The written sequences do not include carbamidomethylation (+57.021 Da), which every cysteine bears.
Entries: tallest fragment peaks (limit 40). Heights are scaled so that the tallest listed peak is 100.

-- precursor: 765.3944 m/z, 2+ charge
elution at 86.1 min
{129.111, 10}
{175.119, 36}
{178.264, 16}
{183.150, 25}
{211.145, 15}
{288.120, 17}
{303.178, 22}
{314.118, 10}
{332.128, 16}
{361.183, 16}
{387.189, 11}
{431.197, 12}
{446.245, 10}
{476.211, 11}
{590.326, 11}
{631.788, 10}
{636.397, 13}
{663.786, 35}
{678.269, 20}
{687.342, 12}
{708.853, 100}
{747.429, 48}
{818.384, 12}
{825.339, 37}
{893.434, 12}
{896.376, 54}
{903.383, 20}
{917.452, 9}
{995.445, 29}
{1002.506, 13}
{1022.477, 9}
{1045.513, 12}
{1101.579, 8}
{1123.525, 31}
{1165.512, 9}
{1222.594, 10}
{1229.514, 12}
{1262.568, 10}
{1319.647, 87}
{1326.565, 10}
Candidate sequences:
  LPPVTESTDSITNR | 0.99
Elemental formula: C64H108N18O25 | Protein match: Hypothetical conserved protein (RHE_CH03772, Q2K3R5) | Organism: Rhizobium etli | Observed mass: 1528.774 Da | Order not fixed by the main ion series: S7-D9, S10-N13
Labelled peaks:
{129.111, 10} [?]
{175.119, 36} [y1]
{178.264, 16} [?]
{183.150, 25} [a2]
{211.145, 15} [b2]
{288.120, 17} [?]
{303.178, 22} [?]
{314.118, 10} [?]
{332.128, 16} [?]
{361.183, 16} [?]
{387.189, 11} [?]
{431.197, 12} [?]
{446.245, 10} [?]
{476.211, 11} [?]
{590.326, 11} [y5]
{631.788, 10} [?]
{636.397, 13} [?]
{663.786, 35} [?]
{678.269, 20} [?]
{687.342, 12} [y6-18]
{708.853, 100} [y13^2+]
{747.429, 48} [?]
{818.384, 12} [?]
{825.339, 37} [?]
{893.434, 12} [y8]
{896.376, 54} [?]
{903.383, 20} [?]
{917.452, 9} [?]
{995.445, 29} [?]
{1002.506, 13} [?]
{1022.477, 9} [y9]
{1045.513, 12} [?]
{1101.579, 8} [?]
{1123.525, 31} [y10]
{1165.512, 9} [?]
{1222.594, 10} [y11]
{1229.514, 12} [?]
{1262.568, 10} [?]
{1319.647, 87} [y12]
{1326.565, 10} [?]

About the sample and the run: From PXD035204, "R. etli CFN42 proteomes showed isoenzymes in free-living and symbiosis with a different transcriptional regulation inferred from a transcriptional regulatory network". Sample from Rhizobium etli CFN 42. Recorded for this sample: strain: CFN42; material: free-living cells; setting: free-living culture; time: 6 h growth; medium: minimal medium with ammonium chloride and succinate. The proteins had been digested by trypsin. Instrument = LTQ; fragmentation = HCD.